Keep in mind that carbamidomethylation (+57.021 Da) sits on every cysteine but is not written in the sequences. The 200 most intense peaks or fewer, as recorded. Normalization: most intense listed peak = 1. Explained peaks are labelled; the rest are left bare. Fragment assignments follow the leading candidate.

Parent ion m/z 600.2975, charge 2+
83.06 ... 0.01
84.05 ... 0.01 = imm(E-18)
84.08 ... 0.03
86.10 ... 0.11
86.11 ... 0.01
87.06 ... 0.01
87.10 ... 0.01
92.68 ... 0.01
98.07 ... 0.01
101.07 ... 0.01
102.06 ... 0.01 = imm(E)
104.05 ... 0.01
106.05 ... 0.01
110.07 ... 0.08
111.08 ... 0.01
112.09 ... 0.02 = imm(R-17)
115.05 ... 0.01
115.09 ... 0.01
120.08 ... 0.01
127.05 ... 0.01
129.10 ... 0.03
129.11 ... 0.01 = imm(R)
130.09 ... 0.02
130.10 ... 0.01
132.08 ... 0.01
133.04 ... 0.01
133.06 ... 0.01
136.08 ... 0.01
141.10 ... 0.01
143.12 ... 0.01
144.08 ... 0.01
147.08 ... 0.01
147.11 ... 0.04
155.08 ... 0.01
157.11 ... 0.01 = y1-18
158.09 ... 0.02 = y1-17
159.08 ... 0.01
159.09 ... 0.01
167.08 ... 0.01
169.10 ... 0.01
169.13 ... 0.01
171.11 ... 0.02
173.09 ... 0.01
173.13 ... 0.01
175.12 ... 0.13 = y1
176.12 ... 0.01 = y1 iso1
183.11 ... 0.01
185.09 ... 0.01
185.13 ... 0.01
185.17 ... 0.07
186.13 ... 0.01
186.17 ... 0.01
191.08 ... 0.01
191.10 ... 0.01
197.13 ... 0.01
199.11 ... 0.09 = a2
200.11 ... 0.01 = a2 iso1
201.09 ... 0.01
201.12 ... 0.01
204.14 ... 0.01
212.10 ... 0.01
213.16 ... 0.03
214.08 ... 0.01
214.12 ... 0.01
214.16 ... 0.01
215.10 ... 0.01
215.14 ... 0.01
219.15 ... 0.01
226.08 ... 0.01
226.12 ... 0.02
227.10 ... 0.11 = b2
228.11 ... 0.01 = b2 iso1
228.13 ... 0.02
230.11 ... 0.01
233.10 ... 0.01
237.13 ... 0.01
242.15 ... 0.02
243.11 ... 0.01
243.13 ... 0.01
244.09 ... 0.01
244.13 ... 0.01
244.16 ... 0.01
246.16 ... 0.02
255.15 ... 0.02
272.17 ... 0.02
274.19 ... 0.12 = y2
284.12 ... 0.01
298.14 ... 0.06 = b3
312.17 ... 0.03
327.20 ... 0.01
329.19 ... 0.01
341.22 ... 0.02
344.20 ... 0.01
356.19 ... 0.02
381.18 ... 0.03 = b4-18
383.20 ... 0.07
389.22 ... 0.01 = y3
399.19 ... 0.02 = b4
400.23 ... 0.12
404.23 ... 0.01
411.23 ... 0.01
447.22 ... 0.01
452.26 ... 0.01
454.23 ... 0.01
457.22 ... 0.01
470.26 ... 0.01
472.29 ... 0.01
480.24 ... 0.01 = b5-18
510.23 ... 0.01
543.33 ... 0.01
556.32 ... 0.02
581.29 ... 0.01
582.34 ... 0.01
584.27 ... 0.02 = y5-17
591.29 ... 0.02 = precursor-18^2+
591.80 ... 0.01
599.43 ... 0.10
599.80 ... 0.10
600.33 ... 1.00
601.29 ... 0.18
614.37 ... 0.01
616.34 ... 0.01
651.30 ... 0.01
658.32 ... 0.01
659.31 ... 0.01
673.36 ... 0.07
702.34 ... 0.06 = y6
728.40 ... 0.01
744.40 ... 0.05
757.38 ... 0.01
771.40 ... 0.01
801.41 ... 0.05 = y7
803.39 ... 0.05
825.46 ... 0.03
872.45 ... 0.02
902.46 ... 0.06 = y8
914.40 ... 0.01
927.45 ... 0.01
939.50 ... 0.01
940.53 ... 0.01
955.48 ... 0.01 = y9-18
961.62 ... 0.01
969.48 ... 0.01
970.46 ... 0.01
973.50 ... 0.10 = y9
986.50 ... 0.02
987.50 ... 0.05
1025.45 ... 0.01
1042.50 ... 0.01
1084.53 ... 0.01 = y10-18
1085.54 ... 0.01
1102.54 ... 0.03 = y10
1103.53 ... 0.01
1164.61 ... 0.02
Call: PEATVTPDDVR
Assignment confidence: 99%
Chemical formula: C50H82N14O20 | Mass error: -2.1 ppm | Backbone bonds with an ion: 8 of 10 | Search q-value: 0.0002 | Organism: Streptomyces rimosus

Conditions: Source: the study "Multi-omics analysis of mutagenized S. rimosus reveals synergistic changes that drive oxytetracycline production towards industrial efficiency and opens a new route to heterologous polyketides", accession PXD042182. The sample material stems from Streptomyces rimosus subsp. rimosus. For digestion, trypsin was used. Which instrument? Q Exactive HF. Fragments with a clear isotope pattern were recalculated as singly charged ions.